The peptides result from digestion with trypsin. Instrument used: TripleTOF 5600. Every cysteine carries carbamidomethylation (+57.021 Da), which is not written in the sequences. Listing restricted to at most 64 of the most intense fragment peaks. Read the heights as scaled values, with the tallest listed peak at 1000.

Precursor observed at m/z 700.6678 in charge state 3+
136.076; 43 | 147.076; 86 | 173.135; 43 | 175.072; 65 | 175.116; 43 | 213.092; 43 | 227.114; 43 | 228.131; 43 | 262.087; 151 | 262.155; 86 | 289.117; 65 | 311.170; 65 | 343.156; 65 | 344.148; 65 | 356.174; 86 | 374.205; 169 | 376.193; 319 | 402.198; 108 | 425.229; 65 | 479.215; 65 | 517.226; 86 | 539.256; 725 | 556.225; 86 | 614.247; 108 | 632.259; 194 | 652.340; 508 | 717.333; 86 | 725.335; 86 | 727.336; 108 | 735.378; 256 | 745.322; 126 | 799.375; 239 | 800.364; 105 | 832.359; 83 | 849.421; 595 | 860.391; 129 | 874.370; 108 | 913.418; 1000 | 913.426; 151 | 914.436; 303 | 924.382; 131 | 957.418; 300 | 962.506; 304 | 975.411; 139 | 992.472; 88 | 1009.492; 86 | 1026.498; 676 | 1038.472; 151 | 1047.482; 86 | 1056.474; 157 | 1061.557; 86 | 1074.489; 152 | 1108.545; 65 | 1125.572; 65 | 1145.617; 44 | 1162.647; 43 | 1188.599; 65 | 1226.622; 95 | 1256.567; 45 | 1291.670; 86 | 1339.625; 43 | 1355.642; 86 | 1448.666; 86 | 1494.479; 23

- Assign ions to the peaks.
  175.12 = y1+ | 262.16 = y2+ | 376.19 = y3+ | 539.26 = y4+ | 652.34 = y5+ | 799.38 = y6+ | 913.42 = y7+ | 1026.50 = y8+ | 1125.57 = y9+ | 1226.62 = y10+ | 1355.64 = y11+ | 175.07 = b2+ | 289.12 = b4+ | 402.20 = b5+ | 517.23 = b6+ | 632.26 = b7+ | 745.32 = b8+ | 874.37 = b9+ | 975.41 = b10+ | 1074.49 = b11+ | 1448.67 = b14+ | 735.38 = y6-CH4SO+ | 849.42 = y7-CH4SO+ | 962.51 = y8-CH4SO+ | 1009.49 = y8-NH3+ | 1108.55 = y9-NH3+ | 1291.67 = y11-CH4SO+ | 614.25 = b7-H2O+ | 727.34 = b8-H2O+ | 957.42 = b10-H2O+ | 1056.47 = b11-H2O+ | 147.08 = a2+ | 374.21 = a5+ | 262.09 = internal NM[Oxidation] | 136.08 = Imm-Y

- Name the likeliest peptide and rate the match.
  SSGGIDDIETVINM[Oxidation]LYNSR
ID confidence: 99%